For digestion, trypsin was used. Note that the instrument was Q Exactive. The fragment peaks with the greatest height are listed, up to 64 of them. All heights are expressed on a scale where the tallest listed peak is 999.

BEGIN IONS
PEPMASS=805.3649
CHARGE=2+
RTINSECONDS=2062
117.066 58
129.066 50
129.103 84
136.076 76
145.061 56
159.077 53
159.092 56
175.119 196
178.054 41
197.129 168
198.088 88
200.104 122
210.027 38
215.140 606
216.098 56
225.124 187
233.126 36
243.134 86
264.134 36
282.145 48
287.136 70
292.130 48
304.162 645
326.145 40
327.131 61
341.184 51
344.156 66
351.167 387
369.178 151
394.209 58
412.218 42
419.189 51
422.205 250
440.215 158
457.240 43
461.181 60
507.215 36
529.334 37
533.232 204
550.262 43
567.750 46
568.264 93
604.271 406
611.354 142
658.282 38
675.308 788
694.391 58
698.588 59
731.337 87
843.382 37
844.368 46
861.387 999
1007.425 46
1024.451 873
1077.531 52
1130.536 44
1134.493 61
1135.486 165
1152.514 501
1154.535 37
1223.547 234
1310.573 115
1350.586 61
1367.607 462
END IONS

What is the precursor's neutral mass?
1608.715 Da, from (m/z − 1.00728) × 2.

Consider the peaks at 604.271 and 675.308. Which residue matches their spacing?
Difference 71.037, in line with alanine (A) (residue mass 71.037).

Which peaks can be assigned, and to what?
m/z 175.119: y1
m/z 304.162: y2
m/z 419.189: y3
m/z 533.232: y4
m/z 604.271: y5
m/z 675.308: y6
m/z 861.387: y7
m/z 1024.451: y8
m/z 1152.514: y9
m/z 1223.547: y10
m/z 1310.573: y11
m/z 1367.607: y12
m/z 243.134: b2
m/z 287.136: y2-NH3
m/z 658.282: y6-NH3
m/z 843.382: y7-H2O
m/z 844.368: y7-NH3
m/z 1007.425: y8-NH3
m/z 1134.493: y9-H2O
m/z 1135.486: y9-NH3
m/z 567.750: y9-H2O++
m/z 1350.586: y12-NH3
m/z 225.124: b2-H2O
m/z 282.145: b3-H2O
m/z 369.178: b4-H2O
m/z 440.215: b5-H2O
m/z 731.337: b7-H2O
m/z 215.140: a2
m/z 117.066: int. GS-CO
m/z 145.061: int. GS
m/z 159.077: int. SA
m/z 198.088: int. GSA-H2O
m/z 200.104: int. AQ
m/z 216.098: int. GSA
m/z 264.134: int. QY-CO
m/z 292.130: int. QY
m/z 344.156: int. GSAQ
m/z 136.076: immonium Y
m/z 159.092: immonium W

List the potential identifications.
EIGSAQYWAANDER [99%]

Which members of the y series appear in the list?
y1, y2, y3, y4, y5, y6, y7, y8, y9, y10, y11 and y12.